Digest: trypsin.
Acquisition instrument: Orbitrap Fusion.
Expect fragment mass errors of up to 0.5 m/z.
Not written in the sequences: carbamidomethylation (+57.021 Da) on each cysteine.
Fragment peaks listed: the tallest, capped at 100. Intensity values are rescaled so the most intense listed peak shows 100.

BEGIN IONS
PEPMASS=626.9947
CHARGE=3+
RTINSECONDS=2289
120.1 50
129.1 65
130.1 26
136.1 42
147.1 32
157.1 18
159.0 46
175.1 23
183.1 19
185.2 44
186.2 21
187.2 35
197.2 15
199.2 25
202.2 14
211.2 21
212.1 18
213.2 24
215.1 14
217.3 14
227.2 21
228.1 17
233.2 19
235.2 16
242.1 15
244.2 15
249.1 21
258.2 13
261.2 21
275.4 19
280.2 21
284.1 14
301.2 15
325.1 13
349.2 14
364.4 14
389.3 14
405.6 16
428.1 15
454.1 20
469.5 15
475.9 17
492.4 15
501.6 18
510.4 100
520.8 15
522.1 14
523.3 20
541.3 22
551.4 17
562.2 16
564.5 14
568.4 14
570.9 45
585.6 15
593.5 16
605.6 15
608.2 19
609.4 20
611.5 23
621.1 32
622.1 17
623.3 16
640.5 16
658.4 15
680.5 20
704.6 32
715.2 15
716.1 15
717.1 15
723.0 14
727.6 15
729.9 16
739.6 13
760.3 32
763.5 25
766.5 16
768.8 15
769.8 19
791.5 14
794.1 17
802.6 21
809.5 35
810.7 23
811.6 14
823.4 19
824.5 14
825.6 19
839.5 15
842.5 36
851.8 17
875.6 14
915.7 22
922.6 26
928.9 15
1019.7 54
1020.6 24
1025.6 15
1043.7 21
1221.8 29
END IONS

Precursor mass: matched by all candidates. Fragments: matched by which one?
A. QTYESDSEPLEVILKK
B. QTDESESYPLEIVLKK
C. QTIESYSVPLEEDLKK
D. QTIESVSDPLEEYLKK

D
b and y ions matched to peaks: 11 for A, 9 for B, 7 for C and 16 for D.

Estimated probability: 99%
Fragment annotation: 147.1 is y1, 275.4 is y2, 551.4 is y4, 680.5 is y5, 809.5 is y6, 922.6 is y7, 1019.7 is y8, 510.4 is y8^2, 1221.8 is y10, 611.5 is y10^2, 704.6 is y12^2, 768.8 is y13^2, 825.6 is y14^2, 658.4 is b6, 129.1 is y1-18, 791.5 is y6-18, 541.3 is b5-18, 202.2 is a2, 621.1 is precursor-18^3, 136.1 is immonium Y, 1020.6 is y8+i